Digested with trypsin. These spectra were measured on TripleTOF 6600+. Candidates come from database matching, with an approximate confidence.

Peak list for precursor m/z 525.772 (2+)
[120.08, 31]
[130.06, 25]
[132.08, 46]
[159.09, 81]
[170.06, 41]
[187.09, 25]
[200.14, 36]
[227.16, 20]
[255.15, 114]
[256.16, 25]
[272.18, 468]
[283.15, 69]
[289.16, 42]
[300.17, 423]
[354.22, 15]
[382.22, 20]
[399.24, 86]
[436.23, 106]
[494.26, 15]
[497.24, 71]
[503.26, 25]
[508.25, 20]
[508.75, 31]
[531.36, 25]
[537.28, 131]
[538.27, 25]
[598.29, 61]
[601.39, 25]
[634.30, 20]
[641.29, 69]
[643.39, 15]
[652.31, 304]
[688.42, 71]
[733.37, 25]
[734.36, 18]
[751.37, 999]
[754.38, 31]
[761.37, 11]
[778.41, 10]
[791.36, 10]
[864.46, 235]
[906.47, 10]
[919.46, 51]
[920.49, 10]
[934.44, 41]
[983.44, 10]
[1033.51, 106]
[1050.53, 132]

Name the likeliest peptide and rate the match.
WLVDTFNR (almost certain)

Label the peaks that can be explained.
y6: 751.37
a2: 272.18
b2: 300.17
y5: 652.31
y7: 864.46
parent: 1050.53
y4: 537.28
y3: 436.23
b3: 399.24
immonium W: 159.09
y2: 289.16
immonium F: 120.08
y6-H2O: 733.37
y5-H2O: 634.30
y6-NH3: 734.36

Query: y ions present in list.
y2, y3, y4, y5, y6 and y7.

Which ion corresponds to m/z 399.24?
Ion b3 is the peak at m/z 399.24: the first 3 residues (WLV), charge 1+.

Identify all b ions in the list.
b2 and b3.